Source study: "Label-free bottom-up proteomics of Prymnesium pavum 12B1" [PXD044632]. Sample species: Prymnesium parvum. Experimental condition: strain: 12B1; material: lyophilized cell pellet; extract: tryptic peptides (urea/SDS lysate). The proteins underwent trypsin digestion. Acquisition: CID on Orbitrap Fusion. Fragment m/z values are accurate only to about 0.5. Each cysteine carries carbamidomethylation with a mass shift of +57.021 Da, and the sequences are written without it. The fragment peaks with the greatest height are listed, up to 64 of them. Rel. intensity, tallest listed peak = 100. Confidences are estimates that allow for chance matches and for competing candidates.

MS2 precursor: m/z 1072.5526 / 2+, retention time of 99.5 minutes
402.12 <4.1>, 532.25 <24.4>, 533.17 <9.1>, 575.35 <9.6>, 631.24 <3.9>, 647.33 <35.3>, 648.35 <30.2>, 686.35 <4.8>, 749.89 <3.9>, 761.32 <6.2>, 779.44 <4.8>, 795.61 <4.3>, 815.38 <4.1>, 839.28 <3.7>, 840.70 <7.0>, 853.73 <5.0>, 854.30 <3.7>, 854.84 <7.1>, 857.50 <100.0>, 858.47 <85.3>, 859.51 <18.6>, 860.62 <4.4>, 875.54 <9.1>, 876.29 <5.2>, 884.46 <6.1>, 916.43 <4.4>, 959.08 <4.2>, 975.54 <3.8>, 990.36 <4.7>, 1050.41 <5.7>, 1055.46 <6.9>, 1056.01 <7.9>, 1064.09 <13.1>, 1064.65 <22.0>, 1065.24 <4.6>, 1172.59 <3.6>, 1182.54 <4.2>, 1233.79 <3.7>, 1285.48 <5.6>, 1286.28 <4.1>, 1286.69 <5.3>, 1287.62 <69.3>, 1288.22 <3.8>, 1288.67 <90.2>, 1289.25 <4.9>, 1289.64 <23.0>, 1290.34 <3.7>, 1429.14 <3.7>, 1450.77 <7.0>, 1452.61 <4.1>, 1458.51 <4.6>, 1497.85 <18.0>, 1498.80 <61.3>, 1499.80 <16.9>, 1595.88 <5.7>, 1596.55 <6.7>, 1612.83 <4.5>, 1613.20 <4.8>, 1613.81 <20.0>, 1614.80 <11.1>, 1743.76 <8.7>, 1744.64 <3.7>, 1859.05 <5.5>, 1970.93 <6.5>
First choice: FRLDDIVGQQDGIGVENLR 90%
PTMs: none
Calculated mass: 2143.1022 Da
Mass error: -5.4 ppm
Intensity explained: 37%
Bonds covered: 8 of 18
Source protein: Acetyl-CoA carboxylase (AB1Y20_014521, A0AB34IBJ9)
Residues: 1654-1672
Taxon: Prymnesium parvum
Order taken from the database: F1-D4, I6-V7, G12-V15, N17-R19
Assigned peaks:
mz,ion
402.12,y(3)
857.50,y(8)
1497.85,y(14)
1612.83,y(15)
532.25,b(4)
647.33,b(5)
859.51,b(7)
916.43,b(8)
1172.59,b(10)
1287.62,b(11)
1613.81,b(15)
533.17,b(4) isotope
860.62,b(7) isotope
1614.80,b(15) isotope